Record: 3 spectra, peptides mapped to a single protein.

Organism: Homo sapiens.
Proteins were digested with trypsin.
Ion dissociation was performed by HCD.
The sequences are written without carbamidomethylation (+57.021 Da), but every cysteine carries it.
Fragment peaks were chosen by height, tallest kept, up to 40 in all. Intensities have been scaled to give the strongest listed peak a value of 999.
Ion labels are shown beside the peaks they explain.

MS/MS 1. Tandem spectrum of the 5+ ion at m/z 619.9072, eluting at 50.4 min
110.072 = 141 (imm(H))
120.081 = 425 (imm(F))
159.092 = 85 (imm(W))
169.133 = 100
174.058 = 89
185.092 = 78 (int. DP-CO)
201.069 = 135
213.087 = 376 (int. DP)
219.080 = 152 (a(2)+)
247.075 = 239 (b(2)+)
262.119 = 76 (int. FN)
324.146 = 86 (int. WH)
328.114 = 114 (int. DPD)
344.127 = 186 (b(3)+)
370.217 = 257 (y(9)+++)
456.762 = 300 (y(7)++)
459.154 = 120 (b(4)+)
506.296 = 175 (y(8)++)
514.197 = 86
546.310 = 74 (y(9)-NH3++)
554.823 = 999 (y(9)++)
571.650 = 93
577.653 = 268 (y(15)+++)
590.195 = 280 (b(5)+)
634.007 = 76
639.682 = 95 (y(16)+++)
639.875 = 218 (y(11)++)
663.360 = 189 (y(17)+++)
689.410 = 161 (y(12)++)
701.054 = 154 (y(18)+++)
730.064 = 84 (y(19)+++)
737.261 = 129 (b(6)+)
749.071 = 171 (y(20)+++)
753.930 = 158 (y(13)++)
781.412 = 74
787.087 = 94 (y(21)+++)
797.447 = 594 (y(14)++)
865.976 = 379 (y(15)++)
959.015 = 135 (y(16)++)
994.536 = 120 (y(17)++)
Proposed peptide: MDPDMFNGSIAWHSEVGLPVYAHIRPR, 0.99

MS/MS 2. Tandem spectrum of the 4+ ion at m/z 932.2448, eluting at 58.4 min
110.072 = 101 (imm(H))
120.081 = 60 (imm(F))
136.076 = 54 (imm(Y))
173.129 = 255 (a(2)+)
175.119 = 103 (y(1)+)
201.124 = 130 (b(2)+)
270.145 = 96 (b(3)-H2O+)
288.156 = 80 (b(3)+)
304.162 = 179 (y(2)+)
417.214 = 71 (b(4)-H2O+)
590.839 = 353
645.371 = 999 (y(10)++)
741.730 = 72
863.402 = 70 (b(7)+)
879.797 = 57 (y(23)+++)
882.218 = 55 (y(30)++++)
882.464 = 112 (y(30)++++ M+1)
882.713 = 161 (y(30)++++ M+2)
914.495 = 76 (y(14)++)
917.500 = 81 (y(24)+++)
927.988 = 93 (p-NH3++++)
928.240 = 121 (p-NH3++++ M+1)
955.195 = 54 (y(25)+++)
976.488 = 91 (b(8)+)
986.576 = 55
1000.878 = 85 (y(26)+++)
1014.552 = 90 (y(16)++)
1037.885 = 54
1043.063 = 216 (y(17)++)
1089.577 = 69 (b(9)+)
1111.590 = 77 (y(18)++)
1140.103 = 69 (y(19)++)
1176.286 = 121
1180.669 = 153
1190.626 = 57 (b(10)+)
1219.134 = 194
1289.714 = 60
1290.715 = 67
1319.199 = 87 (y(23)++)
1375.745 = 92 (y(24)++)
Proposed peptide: SLSFYQHIITVGTGHGSLLFYDIRAQKFLEER, 0.99

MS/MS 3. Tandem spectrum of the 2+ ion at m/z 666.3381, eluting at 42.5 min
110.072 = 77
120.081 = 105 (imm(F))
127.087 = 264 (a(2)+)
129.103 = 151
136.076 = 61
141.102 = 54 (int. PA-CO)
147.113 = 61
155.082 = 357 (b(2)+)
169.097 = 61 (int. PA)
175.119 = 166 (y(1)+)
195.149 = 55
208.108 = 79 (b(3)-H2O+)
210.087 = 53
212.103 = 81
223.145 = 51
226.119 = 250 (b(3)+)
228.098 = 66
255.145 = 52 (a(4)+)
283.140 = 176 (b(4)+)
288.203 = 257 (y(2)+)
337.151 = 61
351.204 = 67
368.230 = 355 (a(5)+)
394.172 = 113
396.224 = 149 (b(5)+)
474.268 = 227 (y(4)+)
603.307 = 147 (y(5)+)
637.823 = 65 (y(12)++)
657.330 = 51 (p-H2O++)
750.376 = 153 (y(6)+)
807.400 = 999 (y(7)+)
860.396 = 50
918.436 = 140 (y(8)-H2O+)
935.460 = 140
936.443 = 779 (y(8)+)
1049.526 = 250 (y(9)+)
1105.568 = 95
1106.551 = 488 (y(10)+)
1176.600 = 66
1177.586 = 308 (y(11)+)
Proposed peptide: GPAGLQ(+0.98)GFEGELR, 0.90

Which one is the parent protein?
DDB1- and CUL4-associated factor 12-like protein 2 (DCAF12L2, Q5VW00).

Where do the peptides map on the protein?
GPAGLQGFEGELR (64-76), MDPDMFNGSIAWHSEVGLPVYAHIRPR (222-248), SLSFYQHIITVGTGHGSLLFYDIRAQKFLEER (355-386).

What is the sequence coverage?
The covered part amounts to 72 of 463 residues (16%).